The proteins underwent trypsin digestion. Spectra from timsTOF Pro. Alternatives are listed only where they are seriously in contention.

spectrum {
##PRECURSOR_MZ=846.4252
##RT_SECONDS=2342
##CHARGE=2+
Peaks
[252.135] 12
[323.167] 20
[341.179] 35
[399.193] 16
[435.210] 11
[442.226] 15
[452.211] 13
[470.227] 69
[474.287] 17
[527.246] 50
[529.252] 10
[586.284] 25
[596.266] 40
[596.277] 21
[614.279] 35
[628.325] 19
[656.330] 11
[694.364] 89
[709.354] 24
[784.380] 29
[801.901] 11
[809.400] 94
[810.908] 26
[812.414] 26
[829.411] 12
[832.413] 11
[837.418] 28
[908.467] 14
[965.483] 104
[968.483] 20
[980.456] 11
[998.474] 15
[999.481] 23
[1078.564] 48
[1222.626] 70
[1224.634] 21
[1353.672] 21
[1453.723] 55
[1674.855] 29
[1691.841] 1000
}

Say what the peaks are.
y3 +LWR	474.29
y5 +GY	694.36
y6 +N[+0.9840]	809.40
y7 +V	908.47
y8 +G	965.48
y9 +I	1078.56
y11 +GS	1222.63
y15²⁺	810.91
b4	341.18
b5 +E	470.23
b6 +G	527.25
b7 +S	614.28
b9 +IG	784.38
b11 +VN[+0.9840]	998.47
y15-H2O²⁺	801.90
b4-H2O	323.17
b5-H2O	452.21
b7-H2O	596.27
b8-H2O	709.35
b11-H2O	980.46
a7	586.28
p-H2O²⁺	837.42
p	1691.84

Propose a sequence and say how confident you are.
APATEGSIGVN[+0.9840]GYLWR 99%